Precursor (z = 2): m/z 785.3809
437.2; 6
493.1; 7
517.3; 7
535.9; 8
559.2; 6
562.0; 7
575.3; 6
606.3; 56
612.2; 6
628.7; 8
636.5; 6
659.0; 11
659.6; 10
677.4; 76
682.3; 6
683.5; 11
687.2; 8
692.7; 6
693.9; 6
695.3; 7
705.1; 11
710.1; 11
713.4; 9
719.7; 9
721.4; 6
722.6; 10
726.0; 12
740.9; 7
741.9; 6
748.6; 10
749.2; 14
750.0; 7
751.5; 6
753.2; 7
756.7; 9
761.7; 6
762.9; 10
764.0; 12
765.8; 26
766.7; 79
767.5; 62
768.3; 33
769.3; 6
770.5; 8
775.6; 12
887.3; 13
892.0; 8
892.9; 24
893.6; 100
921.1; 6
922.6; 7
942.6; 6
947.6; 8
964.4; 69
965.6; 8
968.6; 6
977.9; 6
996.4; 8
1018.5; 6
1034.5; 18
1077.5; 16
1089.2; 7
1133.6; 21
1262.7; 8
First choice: YTDIIAPLFVEEC(cam) [confident, 99%]
Modifications: carbamidomethylation on C13 | Formula: C72H108N14O23S | Monoisotopic mass: 1568.7432 Da | Precursor mass error: +2.5 ppm | Bonds covered: 7 of 12 | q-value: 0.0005 | Protein match: Fatty acyl CoA synthetase 3 (Tb09.160.2810, Q38FB8) | Order not fixed by the main ion series: Y1-I4, P7-L8, E12-C13
Fragment matches: 437.2 -> y3 | 535.9 -> y4 | 683.5 -> y5 | 893.6 -> y7 | 964.4 -> y8 | 1077.5 -> y9 | 493.1 -> b4 | 606.3 -> b5 | 677.4 -> b6 | 887.3 -> b8 | 1034.5 -> b9 | 1133.6 -> b10 | 1262.7 -> b11 | 965.6 -> y8 isotope

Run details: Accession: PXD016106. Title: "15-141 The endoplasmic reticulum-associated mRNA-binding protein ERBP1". This one is from Trypanosoma brucei. Sample conditions: material: bloodstream-form cells, affinity-purified protein complexes; extract: tandem affinity purification eluate. The proteins were cleaved with trypsin. Spectra from LTQ Orbitrap, fragmentation method CID. MS2 resolution: low (0.5 m/z tolerance).